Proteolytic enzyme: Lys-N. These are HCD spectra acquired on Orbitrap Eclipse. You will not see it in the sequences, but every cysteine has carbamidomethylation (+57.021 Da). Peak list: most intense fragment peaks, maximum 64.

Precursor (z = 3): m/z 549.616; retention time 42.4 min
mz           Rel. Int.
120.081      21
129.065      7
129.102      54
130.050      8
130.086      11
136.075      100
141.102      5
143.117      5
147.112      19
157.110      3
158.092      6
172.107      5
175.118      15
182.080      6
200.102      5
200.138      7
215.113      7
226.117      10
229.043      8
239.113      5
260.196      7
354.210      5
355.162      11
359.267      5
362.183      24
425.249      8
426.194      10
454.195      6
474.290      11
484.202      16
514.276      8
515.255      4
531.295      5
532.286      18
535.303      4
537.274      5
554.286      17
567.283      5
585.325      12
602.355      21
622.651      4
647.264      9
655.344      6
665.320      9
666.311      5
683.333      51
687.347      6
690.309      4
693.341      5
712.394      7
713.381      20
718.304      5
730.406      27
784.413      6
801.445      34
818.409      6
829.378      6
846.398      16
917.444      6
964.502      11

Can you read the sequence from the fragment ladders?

The precursor m/z of 549.616 at charge 3+ translates to a neutral mass of 1645.826 Da.

y ions, from the C-terminus, starting at water plus a proton (19.018):
y1 147.112: +128.094 = K
y2 260.196: +113.084 = L/I
y3 359.267: +99.071 = V
y4 474.290: +115.023 = D
y5 602.355: +128.065 = Q
y6 730.406: +128.051 = Q
y7 801.445: +71.039 = A
y8 964.502: +163.057 = Y
From the last y ion to the whole peptide (MH+): 682.33 = unidentified residues

b series, read from the N-terminus, beginning at a proton (1.007):
b2 200.138: +199.131 = possibly A + K
b4 354.210: +154.072 = possibly G + P
b5 425.249: +71.039 = A
b6 554.286: +129.037 = E
b7 683.333: +129.047 = E
b8 846.398: +163.065 = Y
b9 917.444: +71.046 = A

What the steps support is [gap 199.131][gap 154.072]AEEYAQQDVLK; they leave the rest open. Each L may be isoleucine.

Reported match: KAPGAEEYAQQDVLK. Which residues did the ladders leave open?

KA weighs 199.132, for the gap of 199.131.
PG weighs 154.074, for the gap of 154.072.
Whole peptide: calculated 1645.831 Da, measured 1645.826.

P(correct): 99%
Peak labels: {"y(1)": 147.112, "y(2)": 260.196, "y(3)": 359.267, "y(4)": 474.290, "y(5)": 602.355, "y(6)": 730.406, "y(7)": 801.445, "y(8)": 964.502, "b(2)": 200.138, "b(4)": 354.210, "b(5)": 425.249, "b(6)": 554.286, "b(7)": 683.333, "b(8)": 846.398, "b(9)": 917.444, "y(1)-H2O": 129.102, "y(1)-NH3": 130.086, "y(5)-NH3": 585.325, "y(6)-H2O": 712.394, "y(6)-NH3": 713.381, "y(7)-NH3": 784.413, "b(6)-NH3": 537.274, "b(7)-H2O": 665.320, "b(7)-NH3": 666.311, "b(8)-NH3": 829.378, "internal GA": 129.065, "internal AQ-CO": 172.107, "internal AQ": 200.102, "internal APG": 226.117, "internal PGAE": 355.162, "internal PGAEE": 484.202, "internal PGAEEY": 647.264, "imm(Y)": 136.075}